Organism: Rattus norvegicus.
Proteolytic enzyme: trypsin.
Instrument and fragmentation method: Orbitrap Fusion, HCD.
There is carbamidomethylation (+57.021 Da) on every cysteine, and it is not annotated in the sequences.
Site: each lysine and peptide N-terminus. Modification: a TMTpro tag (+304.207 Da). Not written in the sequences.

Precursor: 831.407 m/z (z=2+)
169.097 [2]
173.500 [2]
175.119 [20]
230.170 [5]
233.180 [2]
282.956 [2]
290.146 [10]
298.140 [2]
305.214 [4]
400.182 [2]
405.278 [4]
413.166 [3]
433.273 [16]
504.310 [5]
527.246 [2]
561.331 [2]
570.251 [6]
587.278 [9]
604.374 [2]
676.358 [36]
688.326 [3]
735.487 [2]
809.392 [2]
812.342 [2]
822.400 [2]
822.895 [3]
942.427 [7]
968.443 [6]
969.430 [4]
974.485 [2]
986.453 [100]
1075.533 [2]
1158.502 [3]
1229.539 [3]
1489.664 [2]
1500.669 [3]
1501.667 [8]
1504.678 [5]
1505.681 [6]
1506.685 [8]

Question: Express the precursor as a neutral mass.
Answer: Multiplying (m/z − 1.00728) by 2 gives a neutral mass of 1660.799 Da.

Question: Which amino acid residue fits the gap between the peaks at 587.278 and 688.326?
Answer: The peaks are 101.048 apart, matching threonine (T) with residue mass 101.048.

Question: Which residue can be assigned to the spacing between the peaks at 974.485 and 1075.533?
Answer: Gap 101.048: threonine (T), residue mass 101.048.

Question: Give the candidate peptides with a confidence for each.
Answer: QAGDPSNTPAEDR (confidence 0.99)

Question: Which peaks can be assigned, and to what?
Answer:
  175.119 y1+
  290.146 y2+
  587.278 y5+
  688.326 y6+
  986.453 y9+
  1158.502 y11+
  1229.539 y12+
  433.273 b1+
  504.310 b2+
  561.331 b3+
  676.358 b4+
  974.485 b7+
  1075.533 b8+
  570.251 y5-NH3+
  968.443 y9-H2O+
  969.430 y9-NH3+
  405.278 a1+
  822.400 p-H2O++
  822.895 p-NH3++
  169.097 int(PA)
  298.140 int(PAE)
  400.182 int(PSNT)
  413.166 int(PAED)
  305.214 intact tag

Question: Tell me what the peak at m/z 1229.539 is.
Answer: The ion y12+ accounts for m/z 1229.539: the last 12 residues (AGDPSNTPAEDR), charge 1+.